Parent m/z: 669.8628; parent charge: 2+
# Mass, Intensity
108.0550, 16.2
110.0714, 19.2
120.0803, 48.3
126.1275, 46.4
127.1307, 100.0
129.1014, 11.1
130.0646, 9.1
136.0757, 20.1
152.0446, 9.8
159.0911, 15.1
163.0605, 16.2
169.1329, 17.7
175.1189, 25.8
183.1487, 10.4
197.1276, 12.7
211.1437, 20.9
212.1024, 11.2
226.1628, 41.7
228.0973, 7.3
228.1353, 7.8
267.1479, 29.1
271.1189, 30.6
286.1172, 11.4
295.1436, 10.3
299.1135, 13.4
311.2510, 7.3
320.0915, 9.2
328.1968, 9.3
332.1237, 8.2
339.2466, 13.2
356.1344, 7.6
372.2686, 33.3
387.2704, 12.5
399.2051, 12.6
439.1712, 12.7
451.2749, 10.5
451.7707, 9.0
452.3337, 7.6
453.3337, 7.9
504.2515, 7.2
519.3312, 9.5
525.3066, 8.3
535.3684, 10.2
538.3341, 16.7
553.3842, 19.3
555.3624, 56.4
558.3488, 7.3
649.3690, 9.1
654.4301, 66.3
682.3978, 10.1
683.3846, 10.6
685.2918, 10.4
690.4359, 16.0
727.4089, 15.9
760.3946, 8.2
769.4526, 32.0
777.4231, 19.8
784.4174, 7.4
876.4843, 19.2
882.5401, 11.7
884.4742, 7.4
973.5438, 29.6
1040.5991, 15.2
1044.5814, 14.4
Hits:
- FFAPVQFDVLR [confident]
Modifications: none
Mass error: -1.6 ppm
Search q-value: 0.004
Protein: Glycosyltransferase (KCV87_19820, A0AA45LDU2)
Location: 75-85
Observed mass: 1337.711 Da
Peaks accounted for:
175.1189	y1 +R
387.2704	y3 +VL
649.3690	y5 +FD
777.4231	y6 +Q
876.4843	y7 +V
973.5438	y8 +P
1044.5814	y9 +A
295.1436	b2 +FF
760.3946	y6-17
267.1479	a2
120.0803	imm(F)

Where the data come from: This sample is of Actinosynnema pretiosum origin. The study asks which proteins of the ansamitocin P-3 (AP-3) producer Actinosynnema pretiosum bind its own product. Cell lysates were photo-crosslinked with an AP-3-derived diazirine-alkyne probe (QG-YNE) or a control probe lacking AP-3 (dead-YNE), enriched on streptavidin, and compared by TMT 2-plex in three assays with different UV exposure times. The sample: strain: ATCC 31280; material: mycelium cell lysate; genotype: wild type; extract: photoaffinity probe pull-down, streptavidin enrichment; tmt mix: dead-YNE control probe (126) and QG-YNE AP-3 probe (127). The digest was prepared with trypsin. Spectra from Orbitrap Fusion Lumos, fragmentation method HCD.